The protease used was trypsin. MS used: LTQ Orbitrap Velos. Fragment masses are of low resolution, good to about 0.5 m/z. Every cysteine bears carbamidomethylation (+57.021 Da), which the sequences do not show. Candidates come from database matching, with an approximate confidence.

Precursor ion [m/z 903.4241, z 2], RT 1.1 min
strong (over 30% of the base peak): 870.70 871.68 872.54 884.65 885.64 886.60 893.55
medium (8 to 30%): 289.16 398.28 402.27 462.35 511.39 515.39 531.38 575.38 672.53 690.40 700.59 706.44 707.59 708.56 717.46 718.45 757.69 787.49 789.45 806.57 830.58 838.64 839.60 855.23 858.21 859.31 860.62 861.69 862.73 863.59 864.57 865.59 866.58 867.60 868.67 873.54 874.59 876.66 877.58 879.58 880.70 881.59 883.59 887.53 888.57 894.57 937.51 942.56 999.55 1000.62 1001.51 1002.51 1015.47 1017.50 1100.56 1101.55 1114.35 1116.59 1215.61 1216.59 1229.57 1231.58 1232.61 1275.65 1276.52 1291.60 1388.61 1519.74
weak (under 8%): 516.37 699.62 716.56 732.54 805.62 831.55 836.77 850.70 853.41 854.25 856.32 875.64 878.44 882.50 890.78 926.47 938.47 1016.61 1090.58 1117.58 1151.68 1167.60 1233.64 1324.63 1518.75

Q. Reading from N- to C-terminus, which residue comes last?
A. Arginine, i.e. R.

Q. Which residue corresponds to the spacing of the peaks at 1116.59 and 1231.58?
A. They sit 114.99 apart, and that matches aspartate (D) (residue mass 115.03).

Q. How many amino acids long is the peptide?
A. 17 residues long.

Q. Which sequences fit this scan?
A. AGFDAIDVHM(diox)SDLLGGR (90%)

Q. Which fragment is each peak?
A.
- 289.16: y3
- 402.27: y4
- 462.35: b5
- 515.39: y5
- 516.37: y5 M+1
- 575.38: b6
- 690.40: b7
- 717.46: y7
- 718.45: y7 M+1
- 789.45: b8
- 839.60: y15^2
- 926.47: b9
- 999.55: y9-H2O
- 1000.62: y9-H2O M+1
- 1017.50: y9
- 1116.59: y10
- 1117.58: y10 M+1
- 1231.58: y11
- 1232.61: y11 M+1
- 1291.60: b12